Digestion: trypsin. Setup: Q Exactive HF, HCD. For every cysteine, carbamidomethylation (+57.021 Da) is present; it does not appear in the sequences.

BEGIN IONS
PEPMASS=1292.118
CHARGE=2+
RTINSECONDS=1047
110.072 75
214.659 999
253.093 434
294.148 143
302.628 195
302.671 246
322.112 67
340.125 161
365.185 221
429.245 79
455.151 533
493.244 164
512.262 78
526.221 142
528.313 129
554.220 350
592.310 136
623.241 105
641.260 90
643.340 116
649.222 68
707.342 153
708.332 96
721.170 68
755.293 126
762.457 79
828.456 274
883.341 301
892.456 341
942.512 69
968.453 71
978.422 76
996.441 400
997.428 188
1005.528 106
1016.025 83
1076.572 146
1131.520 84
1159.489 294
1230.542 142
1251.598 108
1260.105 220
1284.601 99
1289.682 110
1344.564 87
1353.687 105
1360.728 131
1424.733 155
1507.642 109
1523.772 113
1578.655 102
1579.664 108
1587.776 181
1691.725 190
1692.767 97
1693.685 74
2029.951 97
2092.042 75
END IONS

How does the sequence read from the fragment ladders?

The neutral mass of the precursor (m/z 1292.118, 2+) is 2582.221 Da.

The y series goes from the C-terminus, and its starting value is water plus a proton (19.018):
y2 294.148: +275.130 = tentatively F + Q, or K + M(+15.99), order unknown
y3 365.185: +71.037 = A
y4 493.244: +128.059 = Q
y5 592.310: +99.066 = V
y6 707.342: +115.032 = D
y8 892.456: +185.114 = tentatively G + K, order unknown
y9 1005.528: +113.072 = L/I
y10 1076.572: +71.044 = A
y12 1353.687: +277.115 = tentatively N + Y, order unknown
y13 1424.733: +71.046 = A
Final y -> MH+: 1158.50 = an unresolved gap

Take a proton (1.007) as the start and read the b series from the N-terminus:
b2 253.093: +252.086 = tentatively D + H, order unknown
b3 340.125: +87.032 = S
b4 455.151: +115.026 = D
b5 554.220: +99.069 = V
b6 641.260: +87.040 = S
b7 755.293: +114.033 = N
b8 883.341: +128.048 = Q
b9 996.441: +113.100 = L/I
b10 1159.489: +163.048 = Y
b11 1230.542: +71.053 = A
b13 1507.642: +277.100 = tentatively N + Y, order unknown

Combined: {252.086}SDVSNQLYA{277.100}AL{185.114}DVQA{275.130}. These steps give only the mass of each gap. L is written for L/I.

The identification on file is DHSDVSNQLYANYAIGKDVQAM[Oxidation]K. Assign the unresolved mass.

252.086 = DH (calculated 252.086)
277.100 = NY (calculated 277.106)
185.114 = GK (calculated 185.116)
275.130 = M[Oxidation]K (calculated 275.130)
Whole peptide: calculated 2582.207 Da, measured 2582.221.

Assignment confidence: 99%
Fragment matches: 455.151: b4 | 253.093: b2 | 996.441: b9 | 554.220: b5 | 892.456: y8 | 883.341: b8 | 1159.489: b10 | 828.456: y8-64 | 365.185: y3 | 1260.105: precursor-64^2 | 1587.776: y14 | 493.244: y4 | 340.125: b3 | 1424.733: y13 | 707.342: y6 | 1076.572: y10 | 294.148: y2 | 1230.542: b11 | 592.310: y5 | 1360.728: y13-64 | 528.313: y5-64 | 755.293: b7 | 643.340: y6-64 | 1289.682: y12-64 | 1507.642: b13 | 1579.664: b14 M+1 | 1005.528: y9 | 1353.687: y12 | 623.241: b6-18 | 1578.655: b14 | 641.260: b6 | 1344.564: b12 | 429.245: y4-64 | 978.422: b9-18 | 110.072: immonium H | 322.112: b3-18